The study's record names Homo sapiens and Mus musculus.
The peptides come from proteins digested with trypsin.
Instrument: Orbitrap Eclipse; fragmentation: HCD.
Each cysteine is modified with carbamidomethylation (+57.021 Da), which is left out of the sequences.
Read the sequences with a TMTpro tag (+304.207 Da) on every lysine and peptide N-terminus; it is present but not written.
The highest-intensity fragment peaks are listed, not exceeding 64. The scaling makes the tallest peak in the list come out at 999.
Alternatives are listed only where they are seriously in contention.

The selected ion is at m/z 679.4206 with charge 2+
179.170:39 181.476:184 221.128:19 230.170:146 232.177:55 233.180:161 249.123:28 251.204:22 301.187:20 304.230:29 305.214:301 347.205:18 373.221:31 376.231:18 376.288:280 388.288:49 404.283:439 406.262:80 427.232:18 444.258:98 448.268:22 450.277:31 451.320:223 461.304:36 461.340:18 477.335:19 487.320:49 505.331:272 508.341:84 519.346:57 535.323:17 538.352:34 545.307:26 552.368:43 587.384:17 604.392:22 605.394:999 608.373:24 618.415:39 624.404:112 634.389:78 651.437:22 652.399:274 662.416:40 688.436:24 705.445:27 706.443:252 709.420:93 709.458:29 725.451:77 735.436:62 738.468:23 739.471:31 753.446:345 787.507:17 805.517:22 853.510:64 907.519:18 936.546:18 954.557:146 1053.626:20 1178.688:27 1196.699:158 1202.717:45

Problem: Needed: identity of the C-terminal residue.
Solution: Lysine [K].

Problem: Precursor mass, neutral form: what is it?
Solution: With 1.00728 as the proton mass, (m/z − 1.00728) × 2 = 1356.827 Da.

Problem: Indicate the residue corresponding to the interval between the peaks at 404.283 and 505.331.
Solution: The two peaks differ by 101.048; this matches threonine (T), residue mass 101.048.

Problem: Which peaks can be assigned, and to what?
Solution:
451.320 y1
508.341 y2
605.394 y3
706.443 y4
853.510 y5
954.557 y6
404.283 b1
505.331 b2
652.399 b3
753.446 b4
907.519 b6
587.384 y3-H2O
688.436 y4-H2O
936.546 y6-H2O
487.320 b2-H2O
634.389 b3-H2O
735.436 b4-H2O
376.288 a1
477.335 a2
624.404 a3
725.451 a4
221.128 internal TF-CO
249.123 internal TF
305.214 tag ion

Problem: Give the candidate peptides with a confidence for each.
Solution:
- VTFTPGK, probability 0.99